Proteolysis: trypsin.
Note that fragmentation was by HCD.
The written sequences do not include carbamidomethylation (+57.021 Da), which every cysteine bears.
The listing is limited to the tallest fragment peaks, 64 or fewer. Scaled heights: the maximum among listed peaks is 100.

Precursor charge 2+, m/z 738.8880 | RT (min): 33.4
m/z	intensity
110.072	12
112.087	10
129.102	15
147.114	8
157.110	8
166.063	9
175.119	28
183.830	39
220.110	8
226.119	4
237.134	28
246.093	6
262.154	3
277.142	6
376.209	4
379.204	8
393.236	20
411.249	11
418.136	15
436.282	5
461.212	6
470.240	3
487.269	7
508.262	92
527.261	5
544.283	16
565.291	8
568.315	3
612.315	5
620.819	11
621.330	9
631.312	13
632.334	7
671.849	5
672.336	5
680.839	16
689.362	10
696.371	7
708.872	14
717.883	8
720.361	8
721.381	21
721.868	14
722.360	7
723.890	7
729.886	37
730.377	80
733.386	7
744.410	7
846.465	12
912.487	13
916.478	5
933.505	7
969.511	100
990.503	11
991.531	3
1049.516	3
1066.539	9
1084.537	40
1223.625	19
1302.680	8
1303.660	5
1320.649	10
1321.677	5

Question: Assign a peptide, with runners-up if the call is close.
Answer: VHRDGPALSGPQSR, probability 0.99

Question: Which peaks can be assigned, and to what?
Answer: imm(H) at 110.072, imm(R-NH3) at 112.087, y1-H2O at 157.110, y1 at 175.119, int PQ at 226.119, b2 at 237.134, y2 at 262.154, b3-NH3 at 376.209, b3 at 393.236, y4-NH3 at 470.240, y4 at 487.269, b4 at 508.262, y5-NH3 at 527.261, y5 at 544.283, b5 at 565.291, y12-NH3²⁺ at 612.315, y12²⁺ at 620.819, y6 at 631.312, y13-NH3²⁺ at 680.839, y13²⁺ at 689.362, precursor-H2O²⁺ at 729.886, precursor-NH3²⁺ at 730.377, b7 at 733.386, y7 at 744.410, b8 at 846.465, y9 at 912.487, b9-NH3 at 916.478, b9 at 933.505, y10 at 969.511, b10 at 990.503, y11-H2O at 1066.539, y11 at 1084.537, y12-NH3 at 1223.625, b13 at 1302.680

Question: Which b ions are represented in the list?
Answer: b2, b3, b4, b5, b7, b8, b9, b10 and b13.

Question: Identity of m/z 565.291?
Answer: m/z 565.291: b5, the first 5 residues (VHRDG), charge 1+.

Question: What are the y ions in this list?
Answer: y1, y2, y4, y5, y6, y7, y9, y10, y11, y12 and y13.

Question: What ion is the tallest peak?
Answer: The signal at m/z 969.511 corresponds to y10, namely the last 10 residues (GPALSGPQSR), charge 1+.